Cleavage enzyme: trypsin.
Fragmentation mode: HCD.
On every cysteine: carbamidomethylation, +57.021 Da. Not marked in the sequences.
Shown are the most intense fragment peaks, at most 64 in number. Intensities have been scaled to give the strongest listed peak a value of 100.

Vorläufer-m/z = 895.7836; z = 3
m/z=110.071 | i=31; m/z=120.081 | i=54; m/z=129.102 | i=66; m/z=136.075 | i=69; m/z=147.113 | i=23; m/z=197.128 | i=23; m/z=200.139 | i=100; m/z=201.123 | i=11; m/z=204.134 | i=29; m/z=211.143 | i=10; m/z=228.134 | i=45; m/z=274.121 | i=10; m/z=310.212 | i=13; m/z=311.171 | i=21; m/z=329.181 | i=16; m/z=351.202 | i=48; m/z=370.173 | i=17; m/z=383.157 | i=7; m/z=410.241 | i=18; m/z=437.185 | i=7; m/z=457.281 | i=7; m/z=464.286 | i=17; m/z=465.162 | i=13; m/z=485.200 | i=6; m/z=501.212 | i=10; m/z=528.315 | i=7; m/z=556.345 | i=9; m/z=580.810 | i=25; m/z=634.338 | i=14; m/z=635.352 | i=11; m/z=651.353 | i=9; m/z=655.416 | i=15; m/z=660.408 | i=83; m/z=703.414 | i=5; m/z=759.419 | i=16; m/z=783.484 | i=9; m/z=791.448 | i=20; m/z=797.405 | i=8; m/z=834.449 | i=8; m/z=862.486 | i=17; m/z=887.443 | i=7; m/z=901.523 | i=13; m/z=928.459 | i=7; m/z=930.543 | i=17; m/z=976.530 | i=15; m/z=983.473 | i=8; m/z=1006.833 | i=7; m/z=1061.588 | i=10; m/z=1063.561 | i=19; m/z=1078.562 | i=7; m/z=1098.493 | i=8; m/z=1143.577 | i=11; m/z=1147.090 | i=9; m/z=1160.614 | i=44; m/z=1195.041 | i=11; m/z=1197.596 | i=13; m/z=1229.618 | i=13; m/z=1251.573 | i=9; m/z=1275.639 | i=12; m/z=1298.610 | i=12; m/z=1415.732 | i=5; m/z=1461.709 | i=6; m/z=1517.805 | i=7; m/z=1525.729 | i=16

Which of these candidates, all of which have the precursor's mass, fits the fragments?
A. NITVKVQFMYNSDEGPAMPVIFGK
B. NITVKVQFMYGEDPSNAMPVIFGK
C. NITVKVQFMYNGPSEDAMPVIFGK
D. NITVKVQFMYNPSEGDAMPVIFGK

Option B. Per candidate, the matched b and y ions number 16 for A, 21 for B, 16 for C and 16 for D.

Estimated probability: 99%
Annotation: 147.113 y1+; 204.134 y2+; 351.202 y3+; 464.286 y4+; 660.408 y6+; 791.448 y7+; 862.486 y8+; 976.530 y9+; 1063.561 y10+; 1160.614 y11+; 580.810 y11++; 1275.639 y12+; 1461.709 y14+; 1229.618 y22++; 228.134 b2+; 329.181 b3+; 556.345 b5+; 655.416 b6+; 930.543 b8+; 1061.588 b9+; 1525.729 b13+; 129.102 y1-H2O+; 1143.577 y11-NH3+; 311.171 b3-H2O+; 410.241 b4-H2O+; 200.139 a2+; 197.128 int(PV); 201.123 int(TV); 310.212 int(PVI); 370.173 int(PSNA); 457.281 int(PVIF); 465.162 int(YGED); 501.212 int(PSNAM); 120.081 imm. F; 136.075 imm. Y